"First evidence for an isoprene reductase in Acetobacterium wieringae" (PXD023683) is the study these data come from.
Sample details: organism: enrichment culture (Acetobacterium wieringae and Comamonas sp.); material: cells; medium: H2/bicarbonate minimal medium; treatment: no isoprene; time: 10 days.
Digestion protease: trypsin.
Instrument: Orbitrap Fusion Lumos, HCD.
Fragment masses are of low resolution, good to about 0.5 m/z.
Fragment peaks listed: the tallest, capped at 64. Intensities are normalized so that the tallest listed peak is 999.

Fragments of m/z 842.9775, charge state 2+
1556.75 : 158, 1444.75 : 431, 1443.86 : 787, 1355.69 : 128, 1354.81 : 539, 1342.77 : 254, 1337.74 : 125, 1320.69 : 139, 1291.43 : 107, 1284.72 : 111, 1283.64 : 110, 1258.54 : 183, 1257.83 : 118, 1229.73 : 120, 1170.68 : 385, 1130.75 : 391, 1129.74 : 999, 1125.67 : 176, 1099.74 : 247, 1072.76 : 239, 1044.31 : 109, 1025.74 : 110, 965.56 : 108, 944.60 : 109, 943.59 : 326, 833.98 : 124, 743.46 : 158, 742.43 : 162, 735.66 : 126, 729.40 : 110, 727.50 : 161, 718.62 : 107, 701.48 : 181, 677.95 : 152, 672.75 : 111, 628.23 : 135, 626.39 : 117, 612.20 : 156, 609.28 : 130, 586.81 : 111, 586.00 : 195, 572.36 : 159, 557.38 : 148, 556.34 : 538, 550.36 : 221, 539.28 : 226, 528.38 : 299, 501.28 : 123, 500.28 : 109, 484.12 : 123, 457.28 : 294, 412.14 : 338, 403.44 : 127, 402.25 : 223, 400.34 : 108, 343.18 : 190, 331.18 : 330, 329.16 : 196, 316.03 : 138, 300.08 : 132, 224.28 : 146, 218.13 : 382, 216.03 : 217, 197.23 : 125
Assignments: 218.13 is y2, 331.18 is y3, 402.25 is y4, 701.48 is y7, 943.59 is y9, 1072.76 is y10, 1129.74 is y11, 1342.77 is y13, 1443.86 is y14, 1556.75 is y15, 343.18 is b3, 457.28 is b4, 556.34 is b5, 742.43 is b7, 1099.74 is b10, 550.36 is b10++, 1170.68 is b11, 1283.64 is b12, 1354.81 is b13, 677.95 is b13++, 224.28 is b2-H2O, 539.28 is b5-NH3, 1337.74 is b13-NH3, 528.38 is a5, 833.98 is precursor-H2O++, 557.38 is b5 isotope, 944.60 is y9 isotope, 1130.75 is y11 isotope, 1284.72 is b12 isotope, 1355.69 is b13 isotope, 1444.75 is y14 isotope
Peptide call: KITNVGELEDALALAK - 99%
Mods: none
Intensity explained: 66%
Neutral mass: 1683.940 Da
Order not fixed by the main ion series: L8-E9, A15-K16